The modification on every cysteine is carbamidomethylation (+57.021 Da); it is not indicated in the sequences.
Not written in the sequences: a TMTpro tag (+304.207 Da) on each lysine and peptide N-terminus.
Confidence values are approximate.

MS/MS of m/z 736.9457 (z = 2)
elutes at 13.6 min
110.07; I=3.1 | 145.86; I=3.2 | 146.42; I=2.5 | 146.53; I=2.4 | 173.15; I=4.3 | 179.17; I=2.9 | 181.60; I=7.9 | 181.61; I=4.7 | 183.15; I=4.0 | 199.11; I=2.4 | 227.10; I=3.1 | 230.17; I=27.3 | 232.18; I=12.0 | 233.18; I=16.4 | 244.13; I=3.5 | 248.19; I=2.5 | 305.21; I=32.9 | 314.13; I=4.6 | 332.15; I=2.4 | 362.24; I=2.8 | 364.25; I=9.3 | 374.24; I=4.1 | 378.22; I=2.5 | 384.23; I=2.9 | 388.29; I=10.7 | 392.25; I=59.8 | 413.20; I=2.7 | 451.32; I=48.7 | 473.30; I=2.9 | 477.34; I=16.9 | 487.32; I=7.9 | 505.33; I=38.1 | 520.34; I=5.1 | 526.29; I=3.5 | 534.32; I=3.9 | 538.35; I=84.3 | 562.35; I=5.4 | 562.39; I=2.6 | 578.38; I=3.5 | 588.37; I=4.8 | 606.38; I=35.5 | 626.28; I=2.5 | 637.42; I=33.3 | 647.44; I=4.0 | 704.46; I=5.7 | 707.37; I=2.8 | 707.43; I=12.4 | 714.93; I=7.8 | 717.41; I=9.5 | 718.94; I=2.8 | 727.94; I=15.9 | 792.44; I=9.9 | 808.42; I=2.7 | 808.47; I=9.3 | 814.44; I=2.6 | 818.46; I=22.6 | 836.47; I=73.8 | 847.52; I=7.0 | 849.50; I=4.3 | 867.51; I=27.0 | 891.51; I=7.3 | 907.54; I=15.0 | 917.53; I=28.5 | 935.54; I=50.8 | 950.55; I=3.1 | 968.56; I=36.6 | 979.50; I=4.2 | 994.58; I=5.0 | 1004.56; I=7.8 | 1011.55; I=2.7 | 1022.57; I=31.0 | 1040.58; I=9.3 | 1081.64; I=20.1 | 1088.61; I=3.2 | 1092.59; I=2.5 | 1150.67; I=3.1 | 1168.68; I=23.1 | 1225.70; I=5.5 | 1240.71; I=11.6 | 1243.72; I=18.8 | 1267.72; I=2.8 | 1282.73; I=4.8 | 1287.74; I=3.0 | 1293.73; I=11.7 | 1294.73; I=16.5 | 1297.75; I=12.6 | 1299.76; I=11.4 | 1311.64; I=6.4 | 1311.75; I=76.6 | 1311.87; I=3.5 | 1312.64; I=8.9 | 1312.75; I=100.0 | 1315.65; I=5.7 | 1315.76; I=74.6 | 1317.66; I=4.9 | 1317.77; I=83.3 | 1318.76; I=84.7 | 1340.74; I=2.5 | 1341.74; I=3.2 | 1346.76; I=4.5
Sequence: SLTETVSK
How sure: 0.99
Alternative assignments: none
Theoretical neutral mass: 1471.8743 Da; Error: +1.7 ppm; Bond coverage: 6 of 7; From protein: Actin-histidine N-methyltransferase (Setd3, Q91WC0); Taxon: Mus musculus; Measured neutral mass: 1471.877 Da
Interpreted peaks:
538.35: y2
836.47: b5
392.25: b1
935.54: b6
451.32: y1
505.33: b2
968.56: y6
606.38: b3
637.42: y3
305.21: whole tag
1022.57: b7
917.53: b6-H2O
867.51: y5
818.46: b5-H2O
1081.64: y7
477.34: a2
727.94: p-H2O^2
907.54: a6
717.41: b4-H2O
364.25: a1
808.47: a5
487.32: b2-H2O
1004.56: b7-H2O
520.34: y2-H2O
994.58: a7
588.37: b3-H2O
314.13: internal TET-H2O
849.50: y5-H2O
578.38: a3
950.55: y6-H2O
332.15: internal TET

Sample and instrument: Biological source: Mus musculus. Reduction, alkylation, SP3 cleanup, trypsin/Lys-C digestion, TMTpro-16plex labelling, pooling, basic pH reverse-phase fractionation (24 fractions, 12 analysed), stage-tip desalting, LC-MS/MS on Orbitrap Eclipse. Proteins were subjected to digestion with trypsin. The fragmentation method was HCD, and the measurements were made on Orbitrap Eclipse.